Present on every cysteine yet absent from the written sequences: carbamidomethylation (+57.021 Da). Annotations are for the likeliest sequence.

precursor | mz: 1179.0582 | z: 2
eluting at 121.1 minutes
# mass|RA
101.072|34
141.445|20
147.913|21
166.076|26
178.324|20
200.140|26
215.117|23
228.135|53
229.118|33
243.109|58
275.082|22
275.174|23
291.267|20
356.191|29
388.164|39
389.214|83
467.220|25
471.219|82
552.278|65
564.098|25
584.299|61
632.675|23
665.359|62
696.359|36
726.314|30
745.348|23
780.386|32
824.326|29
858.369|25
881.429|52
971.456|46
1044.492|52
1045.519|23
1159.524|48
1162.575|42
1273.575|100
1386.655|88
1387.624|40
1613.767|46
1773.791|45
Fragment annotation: 275.174 is y2 +QK; 389.214 is y3 +N; 552.278 is y4 +Y; 665.359 is y5 +L; 780.386 is y6 +D; 881.429 is y7 +T; 1044.492 is y8 +Y; 1159.524 is y9 +D; 1273.575 is y10 +N; 1386.655 is y11 +L; 1613.767 is y13 +NL; 1773.791 is y14 +C; 229.118 is b2 +VE; 471.219 is b4 +QN; 584.299 is b5 +I; 858.369 is b7 +CN; 971.456 is b8 +L; 726.314 is b6-18; 200.140 is internal-NI-28; 228.135 is internal-NI; 243.109 is internal-QN; 275.082 is internal-CN; 356.191 is internal-QNI; 388.164 is internal-NIC; 101.072 is Imm-Q
First choice: VEQNICNLLNDYTDLYNQK (confidence 99%)
Modified residues: only the fixed ones; Chemical formula: C101H157N27O36S; Precursor mass error: +0.6 ppm; Bonds covered: 15 of 18; Precursor neutral mass: 2356.102 Da; Order not shown by the fragments: V1-E2, Q3-N4, Q18-K19

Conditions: The peptides come from proteins digested with trypsin. Fragmentation type: HCD.